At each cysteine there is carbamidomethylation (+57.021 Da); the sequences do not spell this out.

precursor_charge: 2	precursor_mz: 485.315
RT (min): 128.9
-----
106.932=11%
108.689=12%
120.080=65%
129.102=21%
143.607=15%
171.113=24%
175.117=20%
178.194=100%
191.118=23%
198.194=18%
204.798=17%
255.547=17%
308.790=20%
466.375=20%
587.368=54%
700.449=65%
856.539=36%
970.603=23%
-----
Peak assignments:
m/z 700.45: y5
m/z 587.37: y4
m/z 856.54: y7
m/z 171.11: b2
m/z 175.12: y1
ID: LGVLLLWR
P(correct): 99%
Modified residues: none | Chemical formula: C48H80N12O9 | Theoretical neutral mass: 968.6171 Da | Intensity explained: 36% | Bonds covered: 5 of 7 | From protein: Intraflagellar transport protein 140 homolog (IFT140, Q96RY7) | Protein positions: 124-131

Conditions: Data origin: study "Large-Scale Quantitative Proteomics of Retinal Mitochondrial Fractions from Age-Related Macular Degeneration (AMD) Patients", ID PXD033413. Species of origin: Homo sapiens. Recorded for this sample: material: retinal pigment epithelium, organelle-enriched fraction; clinical group: early AMD (Minnesota Grading System stage 2). Proteins were digested with trypsin. The spectra were recorded on Orbitrap Fusion Lumos.